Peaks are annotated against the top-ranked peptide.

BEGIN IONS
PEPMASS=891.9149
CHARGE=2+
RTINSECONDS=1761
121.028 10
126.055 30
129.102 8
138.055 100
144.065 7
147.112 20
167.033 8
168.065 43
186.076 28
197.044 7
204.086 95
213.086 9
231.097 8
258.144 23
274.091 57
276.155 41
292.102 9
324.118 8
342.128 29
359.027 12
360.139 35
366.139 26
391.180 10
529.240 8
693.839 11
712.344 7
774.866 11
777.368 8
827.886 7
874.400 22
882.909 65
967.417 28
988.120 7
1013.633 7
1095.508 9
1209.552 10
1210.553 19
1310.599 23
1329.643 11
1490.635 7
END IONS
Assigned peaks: 147.112 y1; 276.155 y2; 391.180 y3; 967.417 y9; 1095.508 y10; 1209.552 y11; 1310.599 y12; 712.344 y13++; 231.097 b2; 360.139 b3; 129.102 y1-H2O; 258.144 y2-H2O; 213.086 b2-H2O; 342.128 b3-H2O; 1490.635 b14-NH3; 882.909 p-H2O++
Possible identities: {"ETEITNKETSTSAN[+0.9840]EK": 0.99}
Formula: C71H119N19O34; Mass error: -0.8 ppm; Bond coverage: 9 of 15; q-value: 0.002; Residues whose order the peaks leave open: E1-T2, E8-A13

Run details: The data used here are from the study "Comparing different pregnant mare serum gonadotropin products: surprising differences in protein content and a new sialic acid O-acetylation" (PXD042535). This one is from Equus caballus. Experimental condition: material: pregnant mare serum gonadotropin product; product: company D. Digestion was done with trypsin. Spectrometer: Q Exactive.